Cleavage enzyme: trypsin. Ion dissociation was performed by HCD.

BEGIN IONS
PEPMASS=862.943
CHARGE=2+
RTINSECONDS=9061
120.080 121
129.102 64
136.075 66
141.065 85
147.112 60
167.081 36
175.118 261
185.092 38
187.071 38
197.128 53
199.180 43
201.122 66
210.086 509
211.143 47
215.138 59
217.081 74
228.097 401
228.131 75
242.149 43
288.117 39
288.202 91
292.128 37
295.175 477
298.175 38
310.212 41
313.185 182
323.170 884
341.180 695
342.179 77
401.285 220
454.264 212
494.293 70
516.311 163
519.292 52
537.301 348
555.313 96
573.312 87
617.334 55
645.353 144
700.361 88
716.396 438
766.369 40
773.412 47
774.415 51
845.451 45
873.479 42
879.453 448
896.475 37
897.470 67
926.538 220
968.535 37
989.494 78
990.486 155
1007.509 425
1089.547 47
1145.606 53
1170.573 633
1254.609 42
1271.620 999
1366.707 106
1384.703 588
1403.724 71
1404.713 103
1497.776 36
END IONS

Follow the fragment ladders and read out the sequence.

Precursor: m/z 862.943; charge: 2+; neutral mass: 1723.871 Da.

Beginning at water plus a proton (19.018), read the y ions from the C-terminus:
y1 175.118: +156.100 = R
y2 288.202: +113.084 = L/I
y3 401.285: +113.083 = L/I
y4 516.311: +115.026 = D
y5 645.353: +129.042 = E
y6 716.396: +71.043 = A
y7 879.453: +163.057 = Y
y8 1007.509: +128.056 = Q
y9 1170.573: +163.064 = Y
y10 1271.620: +101.047 = T
y11 1384.703: +113.083 = L/I
y12 1497.776: +113.073 = L/I
Delta (MH+ - last y): 227.10 = an unassigned stretch

For the b series, read from the N-terminus and start from a proton (1.007):
b1 141.065: +140.058 = P with the terminal +43.01
b2 228.097: +87.032 = S
b3 341.180: +113.083 = L/I
b4 454.264: +113.084 = L/I
b5 555.313: +101.049 = T

The peptide in the match is [+43.0058]-PSILTYQYAEDLIR, at 1723.878 Da by calculation. The ladders do not distinguish L from I.

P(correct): 99%
Ion assignments:
1271.620 → y10
323.170 → b3-H2O
341.180 → b3
1170.573 → y9
1384.703 → y11
210.086 → b2-H2O
879.453 → y7
716.396 → y6
1007.509 → y8
228.097 → b2
537.301 → b5-H2O
175.118 → y1
401.285 → y3
454.264 → b4
313.185 → a3
516.311 → y4
990.486 → y8-NH3
645.353 → y5
555.313 → b5
288.202 → y2
700.361 → b6-H2O
141.065 → b1
989.494 → y8-H2O
136.075 → imm(Y)
201.122 → internal SI
215.138 → internal LT
197.128 → internal LT-H2O
292.128 → internal YQ
1497.776 → y12